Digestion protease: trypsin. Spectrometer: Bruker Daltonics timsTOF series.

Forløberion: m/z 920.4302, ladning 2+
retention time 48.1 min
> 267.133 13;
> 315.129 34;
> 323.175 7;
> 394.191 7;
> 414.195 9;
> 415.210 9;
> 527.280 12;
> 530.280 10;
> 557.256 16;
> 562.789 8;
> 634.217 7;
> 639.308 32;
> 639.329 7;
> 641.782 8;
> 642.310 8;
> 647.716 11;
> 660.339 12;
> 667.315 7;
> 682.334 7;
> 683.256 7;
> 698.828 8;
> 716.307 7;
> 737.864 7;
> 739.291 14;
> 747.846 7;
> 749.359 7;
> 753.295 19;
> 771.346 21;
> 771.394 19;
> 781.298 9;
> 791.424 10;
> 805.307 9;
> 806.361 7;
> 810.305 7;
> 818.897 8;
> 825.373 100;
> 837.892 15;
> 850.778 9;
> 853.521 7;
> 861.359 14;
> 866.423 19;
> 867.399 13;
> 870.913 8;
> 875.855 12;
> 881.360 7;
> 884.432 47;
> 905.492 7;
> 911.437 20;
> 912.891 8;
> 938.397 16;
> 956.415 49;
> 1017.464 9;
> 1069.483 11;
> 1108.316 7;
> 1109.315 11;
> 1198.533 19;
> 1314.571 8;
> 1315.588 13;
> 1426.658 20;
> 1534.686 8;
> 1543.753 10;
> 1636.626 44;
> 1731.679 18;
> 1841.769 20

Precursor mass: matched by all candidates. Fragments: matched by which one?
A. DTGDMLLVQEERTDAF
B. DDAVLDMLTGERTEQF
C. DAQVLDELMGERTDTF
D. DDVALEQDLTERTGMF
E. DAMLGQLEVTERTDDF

Answer: C

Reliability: 90%
Fragment matches:
  267.133 y2
  315.129 b3
  414.195 b4
  527.280 b5
  639.308 y5
  642.310 b6
  771.346 b7
  825.373 y7
  837.892 b15(2+)
  866.423 b8-18
  867.399 b8-17
  884.432 b8
  911.437 p-18(2+)
  938.397 y8-18
  956.415 y8
  1069.483 y9
  1198.533 y10
  1426.658 y12